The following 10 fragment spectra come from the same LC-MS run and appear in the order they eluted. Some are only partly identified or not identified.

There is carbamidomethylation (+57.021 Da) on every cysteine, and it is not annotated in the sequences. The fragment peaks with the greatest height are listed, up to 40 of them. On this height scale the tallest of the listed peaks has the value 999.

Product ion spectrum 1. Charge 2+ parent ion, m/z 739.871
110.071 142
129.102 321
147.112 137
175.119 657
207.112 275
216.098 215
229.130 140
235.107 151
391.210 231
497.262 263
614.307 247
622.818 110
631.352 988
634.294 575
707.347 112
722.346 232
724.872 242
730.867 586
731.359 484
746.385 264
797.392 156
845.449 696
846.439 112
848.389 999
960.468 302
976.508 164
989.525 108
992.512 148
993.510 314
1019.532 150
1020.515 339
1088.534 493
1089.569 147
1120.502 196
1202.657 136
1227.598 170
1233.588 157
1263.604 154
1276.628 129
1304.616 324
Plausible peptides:
  SFRQDVDNASLAR, 99%
Calculated mass: 1477.7274 Da
Intensity explained: 69%
Measured neutral mass: 1477.727 Da
Order not shown by the fragments: S1-F2, N8-S10
Interpreted peaks:
y(1)	175.119
a(2)	207.112
y(2)-NH3	229.130
b(2)	235.107
b(3)	391.210
y(11)-NH3++	614.307
y(11)++	622.818
y(6)	631.352
b(5)	634.294
precursor-H2O++	730.867
precursor-NH3++	731.359
y(7)	746.385
y(8)	845.449
b(7)	848.389
y(9)	960.468
y(10)	1088.534
b(10)	1120.502
y(11)-NH3	1227.598
b(11)	1233.588
a(12)	1276.628
b(12)	1304.616

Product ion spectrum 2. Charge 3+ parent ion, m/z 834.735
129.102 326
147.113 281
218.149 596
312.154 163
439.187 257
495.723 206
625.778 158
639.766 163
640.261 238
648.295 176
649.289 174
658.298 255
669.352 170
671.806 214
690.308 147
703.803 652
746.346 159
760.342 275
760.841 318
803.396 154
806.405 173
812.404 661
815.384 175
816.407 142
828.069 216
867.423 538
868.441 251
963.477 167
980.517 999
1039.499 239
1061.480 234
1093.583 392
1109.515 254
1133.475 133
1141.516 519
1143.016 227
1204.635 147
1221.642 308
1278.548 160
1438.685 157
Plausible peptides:
  M(+15.99)FDRHSSLAGCQIINYRTDAK selected as M+3, 70%
  MFDRH(+15.99)SSLAGCQIINYRTDAK selected as M+3, 20%
The peaks do not settle the modification site.
Measured neutral mass: 2501.183 Da (M+3 peak)
Interpreted peaks (best match):
y(1)-H2O	129.102
y(1)	147.113
y(2)	218.149
b(7)++	439.187
b(8)++	495.723
b(11)++	639.766
b(12)++	703.803
b(13)++	760.342
b(13)++ 13C	760.841
y(14)-NH3++	803.396
precursor-NH3+++	828.069
y(7)	867.423
y(8)-NH3	963.477
y(8)	980.517
b(9)	1061.480
y(9)	1093.583
b(19)++	1141.516
y(10)-NH3	1204.635
y(10)	1221.642
b(11)	1278.548
y(12)	1438.685

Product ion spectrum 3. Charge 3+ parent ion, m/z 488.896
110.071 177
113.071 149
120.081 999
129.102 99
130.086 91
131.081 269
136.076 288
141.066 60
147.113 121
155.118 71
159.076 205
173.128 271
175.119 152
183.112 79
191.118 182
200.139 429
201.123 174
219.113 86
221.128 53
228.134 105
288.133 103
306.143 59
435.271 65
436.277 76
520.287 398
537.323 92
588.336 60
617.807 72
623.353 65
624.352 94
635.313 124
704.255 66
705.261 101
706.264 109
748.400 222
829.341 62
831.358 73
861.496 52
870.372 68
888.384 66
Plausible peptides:
  GTFASLSELHCDK, 70%
  something else, 30%
Measured neutral mass: 1463.666 Da
Interpreted peaks:
immonium H	110.071
immonium F	120.081
y(1)-H2O	129.102
y(1)-NH3	130.086
a(2)	131.081
b(2)-H2O	141.066
y(1)	147.113
b(2)	159.076
b(3)-H2O	288.133
b(3)	306.143
y(7)-H2O	870.372
y(7)	888.384

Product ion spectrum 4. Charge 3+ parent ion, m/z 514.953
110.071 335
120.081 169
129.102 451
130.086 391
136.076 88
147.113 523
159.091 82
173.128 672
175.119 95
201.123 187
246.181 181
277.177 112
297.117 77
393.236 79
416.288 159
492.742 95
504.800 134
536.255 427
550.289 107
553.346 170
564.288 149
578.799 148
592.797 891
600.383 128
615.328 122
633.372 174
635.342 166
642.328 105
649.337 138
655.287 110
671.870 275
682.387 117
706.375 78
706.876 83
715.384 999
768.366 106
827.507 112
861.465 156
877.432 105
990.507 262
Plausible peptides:
  LSIRYPMEHGIVK, 99%
Calculated mass: 1541.8388 Da
Intensity explained: 75%
Measured neutral mass: 1541.837 Da
Order not shown by the fragments: R4-Y5, P6-M7
Interpreted peaks:
immonium H	110.071
y(1)-H2O	129.102
y(1)-NH3	130.086
immonium Y	136.076
y(1)	147.113
a(2)	173.128
b(2)	201.123
y(2)	246.181
y(5)++	277.177
y(4)	416.288
y(5)	553.346
b(9)++	564.288
b(10)++	592.797
y(10)++	615.328
b(5)	633.372
b(11)++	649.337
y(11)++	671.870
y(6)	682.387
y(12)-H2O++	706.375
y(12)-NH3++	706.876
y(12)++	715.384
b(7)	861.465
b(8)	990.507

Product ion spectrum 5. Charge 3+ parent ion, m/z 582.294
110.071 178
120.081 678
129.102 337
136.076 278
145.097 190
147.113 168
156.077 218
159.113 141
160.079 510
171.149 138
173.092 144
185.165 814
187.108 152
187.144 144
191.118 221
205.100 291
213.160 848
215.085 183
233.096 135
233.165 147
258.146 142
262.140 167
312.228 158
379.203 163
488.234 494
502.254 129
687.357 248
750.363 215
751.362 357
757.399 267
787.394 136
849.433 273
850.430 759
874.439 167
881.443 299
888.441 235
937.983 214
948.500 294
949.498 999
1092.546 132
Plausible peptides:
  VSDTVVEPYNATLSIH, 30%
  something else, 70%
Measured neutral mass: 1743.860 Da
Interpreted peaks:
immonium H	110.071
immonium Y	136.076
y(1)	156.077
a(2)	159.113
b(2)	187.108
b(5)	502.254

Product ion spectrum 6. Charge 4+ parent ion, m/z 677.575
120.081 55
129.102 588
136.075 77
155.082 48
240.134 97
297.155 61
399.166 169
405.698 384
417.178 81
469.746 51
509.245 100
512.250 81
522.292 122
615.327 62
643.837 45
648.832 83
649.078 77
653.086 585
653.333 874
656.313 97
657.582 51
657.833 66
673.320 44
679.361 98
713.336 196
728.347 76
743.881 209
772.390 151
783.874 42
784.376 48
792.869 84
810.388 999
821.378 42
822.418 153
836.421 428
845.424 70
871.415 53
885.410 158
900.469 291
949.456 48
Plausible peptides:
  GRGLS(+79.97)LSRFSWGAEGQKPGFGYGGR, 40%
  GRGLSLS(+79.97)RFSWGAEGQKPGFGYGGR, 25%
  GRGLSLSRFS(+79.97)WGAEGQKPGFGYGGR, 20%
  something else, 15%
The peaks do not settle the modification site.
Measured neutral mass: 2706.271 Da
Interpreted peaks (best match):
immonium F	120.081
immonium Y	136.075
internal PG	155.082
y(8)++	405.698
y(9)++	469.746
y(5)	509.245
b(10)-H3PO4++	522.292
b(11)-H3PO4++	615.327
b(12)-H3PO4++	643.837
precursor-H3PO4++++	653.086
precursor-H3PO4++++ 13C	653.333
y(6)	656.313
precursor-NH3++++	673.320
b(13)-H3PO4++	679.361
y(7)	713.336
b(13)++	728.347
b(14)-H3PO4++	743.881
b(15)-H3PO4++	772.390
y(15)++	783.874
y(15)++ 13C	784.376
b(14)++	792.869
y(8)	810.388
b(15)++	821.378
b(16)-H3PO4++	836.421
b(16)++	885.410
b(17)-H3PO4++	900.469
b(17)++	949.456

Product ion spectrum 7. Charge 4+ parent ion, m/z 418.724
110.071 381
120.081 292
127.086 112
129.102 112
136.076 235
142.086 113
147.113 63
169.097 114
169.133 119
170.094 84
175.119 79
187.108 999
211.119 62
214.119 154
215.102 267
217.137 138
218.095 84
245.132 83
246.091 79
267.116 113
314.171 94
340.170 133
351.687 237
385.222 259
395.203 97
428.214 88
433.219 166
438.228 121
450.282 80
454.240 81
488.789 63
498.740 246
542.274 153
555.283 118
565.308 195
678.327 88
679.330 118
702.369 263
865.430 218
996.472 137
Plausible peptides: no confident match
Measured neutral mass: 1670.867 Da

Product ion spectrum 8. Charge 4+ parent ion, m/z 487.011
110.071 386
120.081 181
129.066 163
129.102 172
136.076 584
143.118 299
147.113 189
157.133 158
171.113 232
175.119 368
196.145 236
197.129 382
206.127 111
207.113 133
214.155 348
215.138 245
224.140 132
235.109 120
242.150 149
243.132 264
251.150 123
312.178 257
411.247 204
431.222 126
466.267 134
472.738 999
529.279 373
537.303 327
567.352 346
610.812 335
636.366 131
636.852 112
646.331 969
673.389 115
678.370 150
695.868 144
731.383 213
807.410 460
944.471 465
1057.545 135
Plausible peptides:
  QILEAVAYLHEN(-17.03)GIVHR, 70%
  something else, 30%
Measured neutral mass: 1944.015 Da
Interpreted peaks:
immonium H	110.071
immonium Y	136.076
internal AV-CO	143.118
internal AV	171.113
y(1)	175.119
y(3)++	206.127
internal AY-CO	207.113
a(2)	214.155
internal LE-CO	215.138
b(2)-H2O	224.140
internal AY	235.109
b(2)	242.150
internal LE	243.132
internal LH	251.150
y(2)	312.178
y(3)	411.247
y(11)+++	431.222
b(4)-H2O	466.267
y(8)++	472.738
y(9)++	529.279
b(5)-H2O	537.303
y(10)++	610.812
b(6)-H2O	636.366
y(11)++	646.331
y(6)	678.370
y(12)++	695.868
y(13)++	731.383
y(7)	807.410
y(8)	944.471
y(9)	1057.545

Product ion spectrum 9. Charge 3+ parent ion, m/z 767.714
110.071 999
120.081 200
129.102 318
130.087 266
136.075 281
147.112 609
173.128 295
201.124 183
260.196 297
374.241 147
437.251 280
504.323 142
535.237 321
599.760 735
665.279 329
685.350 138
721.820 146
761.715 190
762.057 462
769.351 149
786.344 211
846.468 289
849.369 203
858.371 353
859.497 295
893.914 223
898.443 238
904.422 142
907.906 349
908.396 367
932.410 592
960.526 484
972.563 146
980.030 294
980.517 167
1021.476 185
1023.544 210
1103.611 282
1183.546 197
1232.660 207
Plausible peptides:
  TREGN(-17.03)DLYHEMIESGVINLK, 65%
  something else, 35%
Measured neutral mass: 2300.120 Da
Interpreted peaks:
immonium H	110.071
y(1)-H2O	129.102
y(1)-NH3	130.087
immonium Y	136.075
y(1)	147.112
y(2)	260.196
y(3)	374.241
b(9)++	535.237
b(10)++	599.760
b(11)++	665.279
y(12)++	685.350
b(12)++	721.820
precursor-H2O+++	761.715
precursor-H2O+++ 13C	762.057
b(7)	769.351
b(13)++	786.344
b(15)-H2O++	849.369
b(15)++	858.371
y(8)	859.497
a(8)	904.422
b(16)++	907.906
b(8)	932.410
y(9)	972.563
b(18)++	1021.476
y(10)	1103.611
y(11)	1232.660

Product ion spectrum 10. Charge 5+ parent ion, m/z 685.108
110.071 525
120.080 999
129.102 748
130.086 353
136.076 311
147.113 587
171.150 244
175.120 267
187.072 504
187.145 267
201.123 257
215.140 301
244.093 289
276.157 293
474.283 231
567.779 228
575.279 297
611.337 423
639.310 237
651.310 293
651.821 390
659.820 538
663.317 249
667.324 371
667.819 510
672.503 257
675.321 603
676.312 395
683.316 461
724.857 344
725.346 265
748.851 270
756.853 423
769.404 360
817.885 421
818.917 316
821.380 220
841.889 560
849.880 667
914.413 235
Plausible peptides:
  RAFVHW(+31.99)YVGEGMEEGEFSEAREDM(+15.99)AALEK, 35%
  something else, 65%
Measured neutral mass: 3420.504 Da
Interpreted peaks:
immonium H	110.071
immonium F	120.080
y(1)-H2O	129.102
y(1)-NH3	130.086
immonium Y	136.076
y(1)	147.113
internal GE	187.072
internal GEG	244.093
y(2)	276.157
b(4)	474.283
y(10)++	575.279
b(5)	611.337
b(10)++	639.310
b(11)++	667.819
y(12)++	683.316
y(13)-CH4SO++	724.857
y(13)++	756.853
y(15)-CH4SO++	817.885
y(14)++	821.380
y(15)++	849.880
y(16)++	914.413

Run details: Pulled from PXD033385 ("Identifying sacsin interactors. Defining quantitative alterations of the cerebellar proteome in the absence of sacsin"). The study covers Homo sapiens and Mus musculus. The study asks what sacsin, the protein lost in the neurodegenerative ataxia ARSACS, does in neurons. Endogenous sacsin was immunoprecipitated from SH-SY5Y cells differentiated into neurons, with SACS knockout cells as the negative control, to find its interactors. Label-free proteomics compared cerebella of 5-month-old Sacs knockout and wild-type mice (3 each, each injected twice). Conditions of this sample: strain: C57BL/6; material: cerebellum; genotype: Sacs knockout; extract: whole tissue lysate (8 M urea); method: Orbitrap Exploris 480. The proteins had been digested by trypsin. Peptide fragmentation: HCD.